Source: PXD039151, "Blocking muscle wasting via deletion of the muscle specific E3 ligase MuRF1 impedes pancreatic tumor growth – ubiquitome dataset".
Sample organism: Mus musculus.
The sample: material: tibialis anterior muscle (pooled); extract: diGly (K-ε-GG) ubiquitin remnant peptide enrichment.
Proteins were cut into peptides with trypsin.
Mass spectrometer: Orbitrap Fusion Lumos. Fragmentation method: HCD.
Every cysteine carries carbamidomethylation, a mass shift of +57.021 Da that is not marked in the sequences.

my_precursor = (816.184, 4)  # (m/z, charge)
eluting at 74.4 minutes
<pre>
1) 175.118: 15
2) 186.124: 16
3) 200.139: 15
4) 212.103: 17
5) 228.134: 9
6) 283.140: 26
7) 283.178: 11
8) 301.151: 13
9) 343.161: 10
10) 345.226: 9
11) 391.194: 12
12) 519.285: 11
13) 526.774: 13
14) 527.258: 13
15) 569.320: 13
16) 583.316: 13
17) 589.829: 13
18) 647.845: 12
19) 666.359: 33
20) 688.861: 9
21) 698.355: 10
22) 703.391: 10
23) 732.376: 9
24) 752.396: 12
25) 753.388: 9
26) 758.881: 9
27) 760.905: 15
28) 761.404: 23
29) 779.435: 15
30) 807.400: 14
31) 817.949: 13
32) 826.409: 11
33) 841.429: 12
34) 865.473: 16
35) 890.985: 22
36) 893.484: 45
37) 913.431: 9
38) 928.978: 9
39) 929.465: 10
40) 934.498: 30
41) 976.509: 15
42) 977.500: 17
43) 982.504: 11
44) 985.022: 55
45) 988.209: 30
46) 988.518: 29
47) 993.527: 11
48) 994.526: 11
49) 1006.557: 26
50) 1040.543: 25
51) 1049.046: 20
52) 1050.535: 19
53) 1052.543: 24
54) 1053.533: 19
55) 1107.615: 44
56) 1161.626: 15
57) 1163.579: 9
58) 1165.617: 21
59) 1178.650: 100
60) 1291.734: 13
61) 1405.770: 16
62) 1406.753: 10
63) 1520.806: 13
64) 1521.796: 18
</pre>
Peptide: DGKPLKDSPNIQTSFLDNIATLNIFKTDR
Confidence: near certain, 99%
PTMs: none
Intensity explained: 73%
Bond coverage: 19 of 28
From protein: Titin (Ttn, A2ASS6)
Position in protein: 8981-9009
Protein's organism: Mus musculus
Stretches of unproven order: D1-K3, P4-S8, P9-N10, F15-L16, T27-D28
Labelled peaks: y10 1178.65 | y17 2+ 985.02 | y7 893.48 | y9 1107.62 | y5 666.36 | y16 2+ 934.50 | b3-H2O 283.14 | y8 1006.56 | y18-NH3 2+ 1040.54 | b10 1052.54 | y13 2+ isotope 761.40 | y15 2+ 890.99 | b11 1165.62 | y18 2+ 1049.05 | y13 isotope 1521.80 | int. PN 212.10 | int. GK 186.12 | y12 1405.77 | int. NI-CO 200.14 | y1 175.12 | y6 779.44 | y13 2+ 760.91 | y17-NH3 2+ 976.51 | y10-NH3 1161.63 | y13 1520.81 | y10 2+ 589.83 | y11 1291.73 | b11 2+ 583.32 | b10 2+ 526.77 | b3 301.15 | y13-NH3 2+ 752.40 | b8 841.43 | y3 391.19 | int. GKP 283.18 | y4 519.29 | y12 2+ 703.39 | int. LDN 343.16 | b14-H2O 2+ 732.38 | b17 2+ 928.98 | b13-H2O 2+ 688.86 | int. NI 228.13